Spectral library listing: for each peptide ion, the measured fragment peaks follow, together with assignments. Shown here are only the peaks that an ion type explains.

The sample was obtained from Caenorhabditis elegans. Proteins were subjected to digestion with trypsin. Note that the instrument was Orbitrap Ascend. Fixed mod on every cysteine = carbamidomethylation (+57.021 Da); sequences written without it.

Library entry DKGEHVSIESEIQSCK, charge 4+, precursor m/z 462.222
m/z: 129.102 i: 44 ann: y1-H2O
m/z: 147.113 i: 27 ann: y1
m/z: 307.144 i: 25 ann: y2
m/z: 318.163 i: 20 ann: y5++
m/z: 377.180 i: 16 ann: b7++
m/z: 394.175 i: 83 ann: y3
m/z: 498.243 i: 47 ann: b9++
m/z: 504.223 i: 44 ann: y4-H2O
m/z: 505.207 i: 86 ann: y4-NH3
m/z: 522.234 i: 100 ann: y4
m/z: 532.755 i: 42 ann: b10-H2O++
m/z: 541.759 i: 40 ann: b10++
m/z: 597.275 i: 45 ann: b11-H2O++
m/z: 606.281 i: 78 ann: b11++
m/z: 635.318 i: 37 ann: y5
m/z: 666.319 i: 28 ann: b6
m/z: 753.357 i: 20 ann: b7
m/z: 995.482 i: 20 ann: b9
Estimated probability: 99%